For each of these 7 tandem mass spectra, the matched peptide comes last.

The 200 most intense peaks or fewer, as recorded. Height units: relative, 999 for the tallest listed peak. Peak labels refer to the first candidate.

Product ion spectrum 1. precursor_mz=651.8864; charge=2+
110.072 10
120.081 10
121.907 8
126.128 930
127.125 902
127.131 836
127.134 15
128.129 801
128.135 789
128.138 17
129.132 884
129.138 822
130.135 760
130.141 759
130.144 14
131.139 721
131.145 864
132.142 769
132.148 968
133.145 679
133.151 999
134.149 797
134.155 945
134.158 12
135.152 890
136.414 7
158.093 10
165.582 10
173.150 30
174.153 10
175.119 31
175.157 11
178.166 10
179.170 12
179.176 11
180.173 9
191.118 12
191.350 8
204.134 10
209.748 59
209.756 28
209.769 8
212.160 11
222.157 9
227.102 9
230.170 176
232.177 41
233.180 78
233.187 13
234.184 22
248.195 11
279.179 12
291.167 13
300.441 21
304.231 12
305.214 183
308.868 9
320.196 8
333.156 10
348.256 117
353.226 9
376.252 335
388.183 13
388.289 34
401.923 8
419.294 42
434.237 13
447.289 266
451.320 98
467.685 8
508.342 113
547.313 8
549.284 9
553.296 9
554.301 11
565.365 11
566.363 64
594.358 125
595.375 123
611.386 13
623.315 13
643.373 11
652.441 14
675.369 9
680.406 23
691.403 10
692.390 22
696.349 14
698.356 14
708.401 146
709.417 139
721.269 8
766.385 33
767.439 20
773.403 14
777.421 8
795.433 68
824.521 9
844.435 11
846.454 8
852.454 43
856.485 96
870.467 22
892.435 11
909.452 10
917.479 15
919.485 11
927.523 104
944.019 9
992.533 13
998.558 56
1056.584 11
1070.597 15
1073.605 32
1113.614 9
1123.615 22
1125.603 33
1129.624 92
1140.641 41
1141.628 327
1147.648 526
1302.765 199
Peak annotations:
  451.320 y1
  508.342 y2
  595.375 y3
  709.417 y4
  856.485 y5
  927.523 y6
  376.252 b1
  447.289 b2
  594.358 b3
  708.401 b4
  795.433 b5
  852.454 b6
  691.403 y4-H2O
  692.390 y4-NH3
  777.421 b5-H2O
  348.256 a1
  419.294 a2
  566.363 a3
  680.406 a4
  767.439 a5
  643.373 precursor-NH3++
  1302.765 precursor
  333.156 AFN internal
  120.081 imm F
  305.214 tag ion
  126.128 tag reporter
  127.125 tag reporter
  127.131 tag reporter
  127.134 tag reporter
  128.129 tag reporter
  128.135 tag reporter
  128.138 tag reporter
  129.132 tag reporter
  129.138 tag reporter
  130.135 tag reporter
  130.141 tag reporter
  130.144 tag reporter
  131.139 tag reporter
  131.145 tag reporter
  132.142 tag reporter
  132.148 tag reporter
  133.145 tag reporter
  133.151 tag reporter
  134.149 tag reporter
  134.155 tag reporter
  134.158 tag reporter
  135.152 tag reporter
Top candidate: [TMTpro]-AAFNSGK[TMTpro] (high, 99%)
PTMs: a TMTpro tag on the N-terminus and a TMTpro tag on K7
Measured neutral mass: 1301.758 Da
Residues whose order the peaks leave open: none

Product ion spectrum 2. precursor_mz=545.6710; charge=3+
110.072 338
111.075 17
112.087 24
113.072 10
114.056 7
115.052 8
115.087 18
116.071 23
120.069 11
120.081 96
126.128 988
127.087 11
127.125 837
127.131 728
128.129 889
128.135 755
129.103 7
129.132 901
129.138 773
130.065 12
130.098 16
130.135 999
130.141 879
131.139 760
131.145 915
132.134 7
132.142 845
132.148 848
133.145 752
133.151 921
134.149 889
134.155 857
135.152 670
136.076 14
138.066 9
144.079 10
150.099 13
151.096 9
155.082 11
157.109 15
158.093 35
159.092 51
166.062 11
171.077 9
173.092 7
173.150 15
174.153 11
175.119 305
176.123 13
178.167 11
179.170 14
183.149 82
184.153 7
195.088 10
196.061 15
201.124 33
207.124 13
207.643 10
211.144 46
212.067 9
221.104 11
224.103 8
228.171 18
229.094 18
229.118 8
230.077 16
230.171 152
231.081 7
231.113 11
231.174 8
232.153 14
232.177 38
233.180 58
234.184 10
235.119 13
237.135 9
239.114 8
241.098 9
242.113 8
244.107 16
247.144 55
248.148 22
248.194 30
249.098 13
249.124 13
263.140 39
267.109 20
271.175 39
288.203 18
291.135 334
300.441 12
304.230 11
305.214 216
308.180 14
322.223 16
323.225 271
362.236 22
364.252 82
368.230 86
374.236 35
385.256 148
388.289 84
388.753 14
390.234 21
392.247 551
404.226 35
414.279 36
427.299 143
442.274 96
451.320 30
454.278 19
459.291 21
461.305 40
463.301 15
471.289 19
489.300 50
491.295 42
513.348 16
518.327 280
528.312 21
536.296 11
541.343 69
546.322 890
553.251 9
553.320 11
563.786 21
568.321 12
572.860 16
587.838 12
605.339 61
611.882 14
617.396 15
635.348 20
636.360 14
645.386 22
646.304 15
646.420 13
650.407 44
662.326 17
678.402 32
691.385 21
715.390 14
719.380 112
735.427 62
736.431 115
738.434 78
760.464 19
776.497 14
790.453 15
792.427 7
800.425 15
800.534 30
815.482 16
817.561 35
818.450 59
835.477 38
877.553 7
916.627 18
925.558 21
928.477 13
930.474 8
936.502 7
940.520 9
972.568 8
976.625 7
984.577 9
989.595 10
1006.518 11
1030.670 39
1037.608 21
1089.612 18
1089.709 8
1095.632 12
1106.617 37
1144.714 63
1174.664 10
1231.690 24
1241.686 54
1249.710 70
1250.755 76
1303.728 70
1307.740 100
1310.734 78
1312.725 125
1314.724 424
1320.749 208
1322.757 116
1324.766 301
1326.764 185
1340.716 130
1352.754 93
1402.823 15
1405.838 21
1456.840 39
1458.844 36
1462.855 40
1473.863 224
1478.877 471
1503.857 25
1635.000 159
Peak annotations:
  175.119 y1
  288.203 y2
  385.256 y3
  817.561 y4
  916.627 y5
  1030.670 y6
  1144.714 y7
  572.860 y7++
  491.295 b1
  605.339 b2
  719.380 b3
  818.450 b4
  1250.755 b5
  157.109 y1-H2O
  158.093 y1-NH3
  271.175 y2-NH3
  368.230 y3-NH3
  800.534 y4-NH3
  463.301 a1
  691.385 a3
  790.453 a4
  1635.000 precursor
  112.087 imm R-NH3
  159.092 imm W
  305.214 tag ion
  126.128 tag reporter
  127.125 tag reporter
  127.131 tag reporter
  128.129 tag reporter
  128.135 tag reporter
  129.132 tag reporter
  129.138 tag reporter
  130.135 tag reporter
  130.141 tag reporter
  131.139 tag reporter
  131.145 tag reporter
  132.134 tag reporter
  132.142 tag reporter
  132.148 tag reporter
  133.145 tag reporter
  133.151 tag reporter
  134.149 tag reporter
  134.155 tag reporter
  135.152 tag reporter
  176.123 y1 13C
Top candidate: [TMTpro]-WNNVK[TMTpro]PIR (fairly high, 90%)
PTMs: a TMTpro tag on the N-terminus and a TMTpro tag on K5
Measured neutral mass: 1633.991 Da
Residues whose order the peaks leave open: none

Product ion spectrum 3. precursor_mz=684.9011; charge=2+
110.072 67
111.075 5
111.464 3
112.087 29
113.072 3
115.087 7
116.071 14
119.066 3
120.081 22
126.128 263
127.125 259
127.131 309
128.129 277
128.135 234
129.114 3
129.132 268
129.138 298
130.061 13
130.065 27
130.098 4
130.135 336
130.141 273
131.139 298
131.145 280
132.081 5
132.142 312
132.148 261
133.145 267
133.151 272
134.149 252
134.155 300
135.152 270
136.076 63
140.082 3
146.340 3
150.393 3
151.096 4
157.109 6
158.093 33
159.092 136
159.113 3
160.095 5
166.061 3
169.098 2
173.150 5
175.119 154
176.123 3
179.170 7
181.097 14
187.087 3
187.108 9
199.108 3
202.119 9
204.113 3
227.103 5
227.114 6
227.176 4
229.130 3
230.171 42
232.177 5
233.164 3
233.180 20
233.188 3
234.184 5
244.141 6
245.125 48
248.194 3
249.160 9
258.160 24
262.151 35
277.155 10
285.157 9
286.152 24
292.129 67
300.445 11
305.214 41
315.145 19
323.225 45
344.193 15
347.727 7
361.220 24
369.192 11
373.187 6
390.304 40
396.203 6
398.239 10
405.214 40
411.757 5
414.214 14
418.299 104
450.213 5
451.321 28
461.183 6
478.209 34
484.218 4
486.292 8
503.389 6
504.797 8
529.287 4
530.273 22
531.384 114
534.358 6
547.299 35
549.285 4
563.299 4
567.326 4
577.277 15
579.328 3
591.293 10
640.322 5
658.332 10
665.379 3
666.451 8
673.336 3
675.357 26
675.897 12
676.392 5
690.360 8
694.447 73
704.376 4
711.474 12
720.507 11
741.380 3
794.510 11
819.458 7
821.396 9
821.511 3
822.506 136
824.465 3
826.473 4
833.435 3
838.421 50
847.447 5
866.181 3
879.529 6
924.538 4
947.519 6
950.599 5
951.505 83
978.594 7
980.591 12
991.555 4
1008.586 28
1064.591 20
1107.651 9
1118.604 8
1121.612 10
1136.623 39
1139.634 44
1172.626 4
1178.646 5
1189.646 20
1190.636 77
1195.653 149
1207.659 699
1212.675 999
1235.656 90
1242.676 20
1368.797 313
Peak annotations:
  175.119 y1
  262.151 y2
  361.220 y3
  547.299 y4
  675.357 y5
  838.421 y6
  951.505 y7
  418.299 b1
  531.384 b2
  694.447 b3
  822.506 b4
  1008.586 b5
  1107.651 b6
  157.109 y1-H2O
  158.093 y1-NH3
  244.141 y2-H2O
  245.125 y2-NH3
  344.193 y3-NH3
  529.287 y4-H2O
  530.273 y4-NH3
  658.332 y5-NH3
  821.396 y6-NH3
  991.555 b5-NH3
  390.304 a1
  503.389 a2
  666.451 a3
  794.510 a4
  980.591 a5
  675.897 precursor-H2O++
  1368.797 precursor
  373.187 WVS internal
  405.214 IYQ internal
  414.214 QWV internal
  478.209 YQW internal
  577.277 YQWV internal
  591.293 IYQW internal
  112.087 imm R-NH3
  129.114 imm R
  136.076 imm Y
  159.092 imm W
  305.214 tag ion
  126.128 tag reporter
  127.125 tag reporter
  127.131 tag reporter
  128.129 tag reporter
  128.135 tag reporter
  129.132 tag reporter
  129.138 tag reporter
  130.135 tag reporter
  130.141 tag reporter
  131.139 tag reporter
  131.145 tag reporter
  132.142 tag reporter
  132.148 tag reporter
  133.145 tag reporter
  133.151 tag reporter
  134.149 tag reporter
  134.155 tag reporter
  135.152 tag reporter
  160.095 imm W 13C
  176.123 y1 13C
Top candidate: [TMTpro]-LIYQWVSR (high, 99%)
PTMs: a TMTpro tag on the N-terminus
Measured neutral mass: 1367.788 Da
Residues whose order the peaks leave open: none

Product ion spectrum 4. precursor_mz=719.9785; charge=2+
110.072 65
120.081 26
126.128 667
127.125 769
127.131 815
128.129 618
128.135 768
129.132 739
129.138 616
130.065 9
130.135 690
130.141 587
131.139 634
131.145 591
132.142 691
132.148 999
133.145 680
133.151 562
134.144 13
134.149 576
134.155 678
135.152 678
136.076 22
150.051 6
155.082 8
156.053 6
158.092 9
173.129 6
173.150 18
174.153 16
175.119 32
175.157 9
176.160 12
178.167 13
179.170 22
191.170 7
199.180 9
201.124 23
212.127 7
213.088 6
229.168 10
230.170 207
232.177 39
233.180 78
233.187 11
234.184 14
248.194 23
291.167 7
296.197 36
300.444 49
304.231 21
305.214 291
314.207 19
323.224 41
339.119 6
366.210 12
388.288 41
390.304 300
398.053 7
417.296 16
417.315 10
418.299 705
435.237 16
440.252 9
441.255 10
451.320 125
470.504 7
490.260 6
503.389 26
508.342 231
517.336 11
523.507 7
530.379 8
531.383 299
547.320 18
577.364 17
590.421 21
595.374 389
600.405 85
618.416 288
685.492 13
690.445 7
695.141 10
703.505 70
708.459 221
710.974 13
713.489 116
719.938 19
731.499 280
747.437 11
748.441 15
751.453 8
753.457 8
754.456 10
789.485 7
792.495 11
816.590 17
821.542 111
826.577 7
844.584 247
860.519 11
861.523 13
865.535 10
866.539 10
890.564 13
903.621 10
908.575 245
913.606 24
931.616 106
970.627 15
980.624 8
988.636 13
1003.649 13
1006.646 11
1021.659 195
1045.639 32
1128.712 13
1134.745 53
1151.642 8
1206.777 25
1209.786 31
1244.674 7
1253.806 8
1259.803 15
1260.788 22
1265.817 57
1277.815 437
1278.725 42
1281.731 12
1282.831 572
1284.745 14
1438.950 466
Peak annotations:
  451.320 y1
  508.342 y2
  595.374 y3
  708.459 y4
  821.542 y5
  908.575 y6
  1021.659 y7
  418.299 b1
  531.383 b2
  618.416 b3
  731.499 b4
  844.584 b5
  931.616 b6
  988.636 b7
  577.364 y3-H2O
  690.445 y4-H2O
  890.564 y6-H2O
  1003.649 y7-H2O
  600.405 b3-H2O
  713.489 b4-H2O
  826.577 b5-H2O
  913.606 b6-H2O
  970.627 b7-H2O
  390.304 a1
  503.389 a2
  590.421 a3
  703.505 a4
  816.590 a5
  903.621 a6
  710.974 precursor-H2O++
  1438.950 precursor
  173.129 IS-CO internal
  201.124 IS internal
  296.197 ISL-H2O internal
  314.207 ISL internal
  305.214 tag ion
  126.128 tag reporter
  127.125 tag reporter
  127.131 tag reporter
  128.129 tag reporter
  128.135 tag reporter
  129.132 tag reporter
  129.138 tag reporter
  130.135 tag reporter
  130.141 tag reporter
  131.139 tag reporter
  131.145 tag reporter
  132.142 tag reporter
  132.148 tag reporter
  133.145 tag reporter
  133.151 tag reporter
  134.144 tag reporter
  134.149 tag reporter
  134.155 tag reporter
  135.152 tag reporter
Top candidate: [TMTpro]-IISLLSGK[TMTpro] (high, 99%)
PTMs: a TMTpro tag on the N-terminus and a TMTpro tag on K8
Measured neutral mass: 1437.942 Da
Residues whose order the peaks leave open: none

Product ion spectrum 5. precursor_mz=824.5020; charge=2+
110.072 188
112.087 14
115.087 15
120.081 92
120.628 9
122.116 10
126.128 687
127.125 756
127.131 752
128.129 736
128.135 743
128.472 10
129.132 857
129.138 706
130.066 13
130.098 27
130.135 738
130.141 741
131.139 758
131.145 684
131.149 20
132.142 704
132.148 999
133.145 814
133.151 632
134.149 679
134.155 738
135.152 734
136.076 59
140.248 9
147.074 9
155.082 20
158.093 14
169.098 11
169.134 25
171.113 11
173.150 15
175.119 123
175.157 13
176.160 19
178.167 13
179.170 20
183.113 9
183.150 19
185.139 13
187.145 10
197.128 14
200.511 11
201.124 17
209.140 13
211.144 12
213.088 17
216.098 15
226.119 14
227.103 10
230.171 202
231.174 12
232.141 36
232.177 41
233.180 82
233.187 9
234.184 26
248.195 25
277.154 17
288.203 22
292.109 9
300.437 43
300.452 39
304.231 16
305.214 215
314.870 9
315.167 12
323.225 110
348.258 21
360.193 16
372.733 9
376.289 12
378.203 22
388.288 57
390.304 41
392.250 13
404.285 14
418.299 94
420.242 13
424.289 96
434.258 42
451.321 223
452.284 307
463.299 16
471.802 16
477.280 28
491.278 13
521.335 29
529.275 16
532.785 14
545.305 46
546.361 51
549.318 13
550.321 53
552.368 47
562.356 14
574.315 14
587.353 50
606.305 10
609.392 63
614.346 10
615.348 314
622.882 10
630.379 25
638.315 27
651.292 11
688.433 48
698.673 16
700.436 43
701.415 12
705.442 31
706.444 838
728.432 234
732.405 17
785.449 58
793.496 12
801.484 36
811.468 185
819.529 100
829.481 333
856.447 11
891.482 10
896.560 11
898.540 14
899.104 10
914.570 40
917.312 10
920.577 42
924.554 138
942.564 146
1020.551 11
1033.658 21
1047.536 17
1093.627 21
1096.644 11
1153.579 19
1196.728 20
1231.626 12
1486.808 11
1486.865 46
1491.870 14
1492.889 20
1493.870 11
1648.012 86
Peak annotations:
  451.321 y1
  552.368 y2
  609.392 y3
  706.444 y4
  819.529 y5
  920.577 y6
  1033.658 y7
  1196.728 y8
  452.284 b1
  615.348 b2
  728.432 b3
  829.481 b4
  942.564 b5
  1096.644 b7
  688.433 y4-H2O
  811.468 b4-H2O
  924.554 b5-H2O
  424.289 a1
  587.353 a2
  700.436 a3
  801.484 a4
  914.570 a5
  155.082 PG internal
  183.150 LP-CO internal
  211.144 LP internal
  277.154 YL internal
  360.193 YLT-H2O internal
  378.203 YLT internal
  120.081 imm F
  136.076 imm Y
  305.214 tag ion
  126.128 tag reporter
  127.125 tag reporter
  127.131 tag reporter
  128.129 tag reporter
  128.135 tag reporter
  129.132 tag reporter
  129.138 tag reporter
  130.135 tag reporter
  130.141 tag reporter
  131.139 tag reporter
  131.145 tag reporter
  131.149 tag reporter
  132.142 tag reporter
  132.148 tag reporter
  133.145 tag reporter
  133.151 tag reporter
  134.149 tag reporter
  134.155 tag reporter
  135.152 tag reporter
Top candidate: [TMTpro]-FYLTLPGTK[TMTpro] (high, 99%)
PTMs: a TMTpro tag on the N-terminus and a TMTpro tag on K9
Measured neutral mass: 1646.989 Da
Residues whose order the peaks leave open: none

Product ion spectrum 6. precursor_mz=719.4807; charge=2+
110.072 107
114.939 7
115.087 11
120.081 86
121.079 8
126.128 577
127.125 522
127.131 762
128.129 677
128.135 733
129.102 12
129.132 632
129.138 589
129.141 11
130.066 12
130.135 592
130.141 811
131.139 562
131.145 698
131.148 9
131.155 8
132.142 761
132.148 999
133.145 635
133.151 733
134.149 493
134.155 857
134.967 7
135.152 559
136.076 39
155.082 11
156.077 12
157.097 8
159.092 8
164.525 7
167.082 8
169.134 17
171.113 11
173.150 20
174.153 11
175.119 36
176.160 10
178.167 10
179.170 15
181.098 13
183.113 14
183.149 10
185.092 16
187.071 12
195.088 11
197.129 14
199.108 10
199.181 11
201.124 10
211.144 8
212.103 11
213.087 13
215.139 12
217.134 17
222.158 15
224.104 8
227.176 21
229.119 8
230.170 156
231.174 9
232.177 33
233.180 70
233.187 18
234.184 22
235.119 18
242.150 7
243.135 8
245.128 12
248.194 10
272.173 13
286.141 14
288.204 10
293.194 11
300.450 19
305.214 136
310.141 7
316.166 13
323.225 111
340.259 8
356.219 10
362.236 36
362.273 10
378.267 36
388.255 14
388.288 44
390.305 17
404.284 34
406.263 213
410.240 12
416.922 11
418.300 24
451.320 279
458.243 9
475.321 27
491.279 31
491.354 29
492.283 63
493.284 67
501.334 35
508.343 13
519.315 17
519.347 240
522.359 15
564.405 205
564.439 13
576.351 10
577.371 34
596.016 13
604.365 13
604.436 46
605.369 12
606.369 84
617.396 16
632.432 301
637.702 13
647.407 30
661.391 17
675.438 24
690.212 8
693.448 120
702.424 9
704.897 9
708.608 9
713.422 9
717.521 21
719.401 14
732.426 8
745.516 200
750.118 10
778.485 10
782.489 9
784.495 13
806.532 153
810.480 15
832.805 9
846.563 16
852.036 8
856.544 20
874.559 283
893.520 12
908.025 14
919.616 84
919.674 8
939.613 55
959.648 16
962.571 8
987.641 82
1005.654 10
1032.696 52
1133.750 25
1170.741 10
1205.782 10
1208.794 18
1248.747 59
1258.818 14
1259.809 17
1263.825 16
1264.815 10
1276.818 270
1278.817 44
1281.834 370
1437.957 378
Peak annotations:
  451.320 y1
  564.405 y2
  693.448 y3
  806.532 y4
  919.616 y5
  418.300 b1
  519.347 b2
  632.432 b3
  745.516 b4
  874.559 b5
  987.641 b6
  675.438 y3-H2O
  501.334 b2-H2O
  856.544 b5-H2O
  390.305 a1
  491.354 a2
  604.436 a3
  717.521 a4
  846.563 a5
  959.648 a6
  1437.957 precursor
  356.219 LLE internal
  305.214 tag ion
  126.128 tag reporter
  127.125 tag reporter
  127.131 tag reporter
  128.129 tag reporter
  128.135 tag reporter
  129.132 tag reporter
  129.138 tag reporter
  129.141 tag reporter
  130.135 tag reporter
  130.141 tag reporter
  131.139 tag reporter
  131.145 tag reporter
  131.148 tag reporter
  132.142 tag reporter
  132.148 tag reporter
  133.145 tag reporter
  133.151 tag reporter
  134.149 tag reporter
  134.155 tag reporter
  135.152 tag reporter
Top candidate: [TMTpro]-ITLLELK[TMTpro] (high, 98%)
PTMs: a TMTpro tag on the N-terminus and a TMTpro tag on K7
Measured neutral mass: 1436.947 Da
Residues whose order the peaks leave open: none

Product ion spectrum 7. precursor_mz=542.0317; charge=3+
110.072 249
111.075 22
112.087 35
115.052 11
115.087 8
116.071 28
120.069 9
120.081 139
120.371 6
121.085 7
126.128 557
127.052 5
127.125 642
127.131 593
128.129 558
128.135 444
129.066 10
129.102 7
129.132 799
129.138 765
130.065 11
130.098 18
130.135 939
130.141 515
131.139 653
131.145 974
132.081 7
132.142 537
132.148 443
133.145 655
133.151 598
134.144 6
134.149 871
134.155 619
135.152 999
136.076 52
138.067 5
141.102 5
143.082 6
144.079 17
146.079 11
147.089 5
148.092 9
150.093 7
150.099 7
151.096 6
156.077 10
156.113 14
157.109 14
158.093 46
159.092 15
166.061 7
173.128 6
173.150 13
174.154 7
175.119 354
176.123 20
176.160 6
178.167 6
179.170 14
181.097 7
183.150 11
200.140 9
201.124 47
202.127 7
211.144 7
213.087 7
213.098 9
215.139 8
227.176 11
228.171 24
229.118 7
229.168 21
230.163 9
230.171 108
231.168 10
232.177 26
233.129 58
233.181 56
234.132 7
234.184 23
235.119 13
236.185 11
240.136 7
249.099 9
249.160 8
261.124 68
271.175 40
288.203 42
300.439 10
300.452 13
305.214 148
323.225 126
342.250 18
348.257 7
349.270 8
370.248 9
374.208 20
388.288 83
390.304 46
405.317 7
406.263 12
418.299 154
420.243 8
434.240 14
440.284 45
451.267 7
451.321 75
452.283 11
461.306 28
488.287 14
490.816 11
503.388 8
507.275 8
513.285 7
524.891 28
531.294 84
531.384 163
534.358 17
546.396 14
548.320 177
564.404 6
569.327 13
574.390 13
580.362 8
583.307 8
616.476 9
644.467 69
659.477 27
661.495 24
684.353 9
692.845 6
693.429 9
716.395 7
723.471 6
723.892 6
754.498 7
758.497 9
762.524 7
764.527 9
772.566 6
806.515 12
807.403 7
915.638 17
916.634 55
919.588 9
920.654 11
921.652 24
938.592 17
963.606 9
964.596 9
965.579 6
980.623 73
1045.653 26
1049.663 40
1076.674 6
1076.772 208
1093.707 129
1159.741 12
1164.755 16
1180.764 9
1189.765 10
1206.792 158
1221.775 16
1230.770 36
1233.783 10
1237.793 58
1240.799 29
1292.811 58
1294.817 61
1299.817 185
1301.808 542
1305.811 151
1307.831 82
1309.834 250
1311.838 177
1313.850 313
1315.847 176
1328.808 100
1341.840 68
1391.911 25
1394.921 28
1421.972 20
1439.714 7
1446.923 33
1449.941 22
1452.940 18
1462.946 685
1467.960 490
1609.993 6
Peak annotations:
  175.119 y1
  288.203 y2
  451.267 y3
  548.320 y4
  980.623 y5
  490.816 y5++
  1093.707 y6
  1206.792 y7
  418.299 b1
  531.384 b2
  644.467 b3
  1076.772 b4
  157.109 y1-H2O
  158.093 y1-NH3
  271.175 y2-NH3
  434.240 y3-NH3
  531.294 y4-NH3
  963.606 y5-NH3
  1076.674 y6-NH3
  1189.765 y7-NH3
  390.304 a1
  503.388 a2
  616.476 a3
  374.208 PYL internal
  659.477 IIK[TMTpro] internal
  693.429 K[TMTpro]PY internal
  806.515 IK[TMTpro]PY internal
  112.087 imm R-NH3
  136.076 imm Y
  305.214 tag ion
  126.128 tag reporter
  127.125 tag reporter
  127.131 tag reporter
  128.129 tag reporter
  128.135 tag reporter
  129.132 tag reporter
  129.138 tag reporter
  130.135 tag reporter
  130.141 tag reporter
  131.139 tag reporter
  131.145 tag reporter
  132.142 tag reporter
  132.148 tag reporter
  133.145 tag reporter
  133.151 tag reporter
  134.144 tag reporter
  134.149 tag reporter
  134.155 tag reporter
  135.152 tag reporter
  176.123 y1 13C
Top candidate: [TMTpro]-LIIK[TMTpro]PYLR (high, 99%)
PTMs: a TMTpro tag on the N-terminus and a TMTpro tag on K4
Measured neutral mass: 1623.073 Da
Residues whose order the peaks leave open: none

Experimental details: Biological source: Homo sapiens. The digest was prepared with trypsin. The instrument in this experiment was Q Exactive HF-X. Peaks come from MaxQuant's processed lists, in which most multiply charged fragments are given as 1+.